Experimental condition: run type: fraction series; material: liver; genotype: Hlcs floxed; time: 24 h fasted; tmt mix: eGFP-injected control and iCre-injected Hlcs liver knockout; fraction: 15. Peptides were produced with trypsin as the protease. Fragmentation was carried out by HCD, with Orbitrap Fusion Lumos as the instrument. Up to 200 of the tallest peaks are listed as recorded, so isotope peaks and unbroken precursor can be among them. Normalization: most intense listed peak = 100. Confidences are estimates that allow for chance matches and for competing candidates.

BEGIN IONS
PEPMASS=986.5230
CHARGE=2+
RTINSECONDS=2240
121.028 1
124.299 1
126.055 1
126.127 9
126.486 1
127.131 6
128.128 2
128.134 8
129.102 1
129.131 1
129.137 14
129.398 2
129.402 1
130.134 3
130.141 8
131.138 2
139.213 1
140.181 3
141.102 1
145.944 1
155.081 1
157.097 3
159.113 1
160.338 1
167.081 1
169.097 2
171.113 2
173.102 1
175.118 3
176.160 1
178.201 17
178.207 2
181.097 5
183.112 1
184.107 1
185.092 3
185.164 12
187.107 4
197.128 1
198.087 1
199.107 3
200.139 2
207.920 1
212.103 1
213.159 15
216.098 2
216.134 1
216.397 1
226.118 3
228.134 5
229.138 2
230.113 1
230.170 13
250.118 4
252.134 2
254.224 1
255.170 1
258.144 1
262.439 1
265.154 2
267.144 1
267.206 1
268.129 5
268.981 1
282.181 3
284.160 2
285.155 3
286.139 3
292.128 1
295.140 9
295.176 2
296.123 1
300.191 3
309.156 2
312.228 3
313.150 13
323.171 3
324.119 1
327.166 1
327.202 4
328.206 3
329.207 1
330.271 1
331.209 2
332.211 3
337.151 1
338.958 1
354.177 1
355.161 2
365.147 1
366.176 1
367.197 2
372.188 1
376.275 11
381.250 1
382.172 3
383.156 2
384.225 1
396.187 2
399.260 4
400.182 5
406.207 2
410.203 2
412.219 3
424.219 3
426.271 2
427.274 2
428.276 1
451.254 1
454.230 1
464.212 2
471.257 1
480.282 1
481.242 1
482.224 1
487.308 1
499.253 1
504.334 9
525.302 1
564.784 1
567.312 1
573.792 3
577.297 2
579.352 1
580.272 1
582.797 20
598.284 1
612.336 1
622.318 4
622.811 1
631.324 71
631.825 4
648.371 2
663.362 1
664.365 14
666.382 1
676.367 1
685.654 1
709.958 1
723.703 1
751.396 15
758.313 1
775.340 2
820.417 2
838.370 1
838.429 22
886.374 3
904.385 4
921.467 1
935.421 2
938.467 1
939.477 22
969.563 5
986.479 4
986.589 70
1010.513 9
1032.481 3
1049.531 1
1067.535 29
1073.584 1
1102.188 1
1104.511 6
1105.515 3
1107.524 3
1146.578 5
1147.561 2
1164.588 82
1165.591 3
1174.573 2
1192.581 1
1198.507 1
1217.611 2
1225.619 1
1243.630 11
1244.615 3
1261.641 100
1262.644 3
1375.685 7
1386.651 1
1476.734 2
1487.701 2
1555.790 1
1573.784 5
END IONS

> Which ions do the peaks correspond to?
376.28	y1
504.33	y2
664.37	y3
751.40	y4
838.43	y5
939.48	y6
1010.51	y7
1067.54	y8
1164.59	y9
582.80	y9++
1261.64	y10
631.32	y10++
1375.69	y11
1476.73	y12
1573.78	y13
213.16	b2
312.23	b3
399.26	b4
487.31	y2-NH3
820.42	y5-H2O
921.47	y6-H2O
1049.53	y8-H2O
1146.58	y9-H2O
1147.56	y9-NH3
573.79	y9-H2O++
1243.63	y10-H2O
1244.62	y10-NH3
622.32	y10-H2O++
622.81	y10-NH3++
381.25	b4-H2O
579.35	b6-H2O
185.16	a2
155.08	int PG
157.10	int SP-CO
159.11	int VS-CO
167.08	int SP-H2O
169.10	int VS-H2O
171.11	int PT-CO
181.10	int PT-H2O
184.11	int NP-CO
185.09	int SP
187.11	int VS
198.09	int TN-H2O
199.11	int PT
212.10	int NP
216.10	int TN
226.12	int PGA
230.11	int GAT
252.13	int PPG
268.13	int SPT-H2O
282.18	int LVS-H2O
284.16	int VSP
286.14	int SPT
295.14	int PTN-H2O
300.19	int LVS
309.16	int NPP
313.15	int PTN
323.17	int PPGA
327.17	int PGAT
366.18	int NPPG
400.18	int SPTN
410.20	int PTNP
424.22	int PPGAT
230.17	tag ion
126.13	reporter ion
127.13	reporter ion
128.13	reporter ion
128.13	reporter ion
129.13	reporter ion
129.14	reporter ion
130.13	reporter ion
130.14	reporter ion
131.14	reporter ion
631.83	y10++ isotope
1165.59	y9 isotope
1262.64	y10 isotope

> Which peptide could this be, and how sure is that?
VLVSPTNPPGATSSC(cam)QK(tmt)
Confidence: very strong, 99%

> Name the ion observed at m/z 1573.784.
mz=1573.784; ion=y13; description=the last 13 residues (PTNPPGATSSCQK), charge 1+

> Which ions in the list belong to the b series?
b2, b3 and b4.

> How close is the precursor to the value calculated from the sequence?
We calculate m/z 986.5222, so the error is +0.8 ppm.

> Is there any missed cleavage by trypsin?
It has none.